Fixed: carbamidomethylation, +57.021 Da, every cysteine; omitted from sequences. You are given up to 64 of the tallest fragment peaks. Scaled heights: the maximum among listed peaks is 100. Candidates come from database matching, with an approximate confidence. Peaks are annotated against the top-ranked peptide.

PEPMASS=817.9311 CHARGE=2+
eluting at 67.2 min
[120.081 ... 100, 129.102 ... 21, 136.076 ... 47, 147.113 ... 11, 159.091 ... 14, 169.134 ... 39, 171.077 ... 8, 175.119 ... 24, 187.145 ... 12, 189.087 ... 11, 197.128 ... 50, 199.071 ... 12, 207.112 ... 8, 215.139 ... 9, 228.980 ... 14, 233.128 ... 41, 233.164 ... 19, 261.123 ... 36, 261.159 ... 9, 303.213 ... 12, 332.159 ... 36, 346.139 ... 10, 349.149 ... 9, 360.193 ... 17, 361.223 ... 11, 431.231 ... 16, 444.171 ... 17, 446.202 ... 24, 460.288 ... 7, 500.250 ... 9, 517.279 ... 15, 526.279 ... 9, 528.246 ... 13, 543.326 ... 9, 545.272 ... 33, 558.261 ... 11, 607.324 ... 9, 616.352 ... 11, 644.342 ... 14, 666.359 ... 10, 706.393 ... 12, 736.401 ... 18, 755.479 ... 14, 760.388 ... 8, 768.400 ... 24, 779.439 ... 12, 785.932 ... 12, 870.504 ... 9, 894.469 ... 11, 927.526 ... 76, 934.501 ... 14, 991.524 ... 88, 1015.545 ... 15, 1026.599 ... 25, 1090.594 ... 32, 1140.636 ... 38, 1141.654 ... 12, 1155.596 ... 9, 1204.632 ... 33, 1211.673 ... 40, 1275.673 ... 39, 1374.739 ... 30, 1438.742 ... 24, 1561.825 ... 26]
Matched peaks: 175.119 is y1 +R, 361.223 is y3 +SV, 460.288 is y4 +V, 607.324 is y5 +M(ox), 706.393 is y6 +V, 934.501 is y8 +DL, 991.524 is y9 +G, 1090.594 is y10 +V, 1204.632 is y11 +N, 1275.673 is y12 +A, 1438.742 is y13 +Y, 768.400 is y14(2+) +P, 197.128 is b2 +VP, 360.193 is b3 +Y, 431.231 is b4 +A, 545.272 is b5 +N, 644.342 is b6 +V, 543.326 is y5-64, 755.479 is y7-64, 870.504 is y8-64, 927.526 is y9-64, 1026.599 is y10-64, 1140.636 is y11-64, 1211.673 is y12-64, 1374.739 is y13-64, 736.401 is y14-64(2+), 528.246 is b5-17, 169.134 is a2, 517.279 is a5, 785.932 is parent-64(2+), 332.159 is int(PYA), 349.149 is int(YAN), 446.202 is int(PYAN), 136.076 is imm. Y
Call: VPYANVGDLVM(ox)VSVR
Confidence: high, 99%
Other contenders: nothing close
PTMs: oxidation on M11
Elemental formula: C72H119N19O22S
Precursor error: -1.3 ppm
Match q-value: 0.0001
Precursor neutral mass: 1633.848 Da

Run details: Experimental condition: organism: Metallosphaera javensis; material: whole cells; treatment: none (host monoculture). Proteins were cut into peptides with trypsin. Spectra were acquired by HCD fragmentation; the instrument was Orbitrap Exploris 480.